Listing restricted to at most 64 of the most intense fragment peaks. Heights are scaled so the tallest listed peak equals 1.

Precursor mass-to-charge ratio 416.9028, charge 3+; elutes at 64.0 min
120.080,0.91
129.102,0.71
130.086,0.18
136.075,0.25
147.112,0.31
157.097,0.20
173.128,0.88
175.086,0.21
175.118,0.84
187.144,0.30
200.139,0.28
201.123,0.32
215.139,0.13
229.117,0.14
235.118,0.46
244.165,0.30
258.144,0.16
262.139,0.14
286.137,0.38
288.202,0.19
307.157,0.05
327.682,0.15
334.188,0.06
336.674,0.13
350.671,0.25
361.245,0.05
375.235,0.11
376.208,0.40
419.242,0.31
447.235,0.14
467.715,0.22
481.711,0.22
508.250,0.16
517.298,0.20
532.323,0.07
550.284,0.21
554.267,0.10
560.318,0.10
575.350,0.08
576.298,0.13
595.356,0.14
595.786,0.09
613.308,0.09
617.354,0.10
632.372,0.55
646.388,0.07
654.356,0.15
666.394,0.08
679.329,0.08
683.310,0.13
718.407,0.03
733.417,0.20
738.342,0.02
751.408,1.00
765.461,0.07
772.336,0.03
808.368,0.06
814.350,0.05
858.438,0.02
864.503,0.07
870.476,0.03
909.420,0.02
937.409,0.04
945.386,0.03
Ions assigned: {"y1 +K": 147.112, "y2 +P": 244.165, "y5 +VSS": 517.298, "y6 +H": 654.356, "y6(2+)": 327.682, "y7 +P": 751.408, "y7(2+)": 376.208, "b2 +VG": 157.097, "y1-17": 130.086, "a2": 129.102, "internal-GDL": 286.137, "internal-PHV": 334.188, "internal-PHVSS": 508.250}
Rank 1: VGDLLPHVSSPK - high
Mods: none; Precursor error: -0.7 ppm; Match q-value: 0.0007; From protein: WD repeat-containing protein 19 (WDR19, Q8NEZ3); Position in protein: 885-896; Taxon: Homo sapiens; Precursor neutral mass: 1247.687 Da; Order not fixed by the main ion series: V1-G2, D3-L5, V8-S10
Likely co-fragmented peptide: RREEEMMIR [z=3] - y1 175.118, y2 288.202, y3 419.242, y4 550.284, y5 679.329, y6 808.368, y7 937.409

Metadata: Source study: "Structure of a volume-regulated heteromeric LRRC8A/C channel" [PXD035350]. The study covers Homo sapiens and Mus musculus. The digest was prepared with trypsin. What were the spectra measured on? Orbitrap Exploris 480.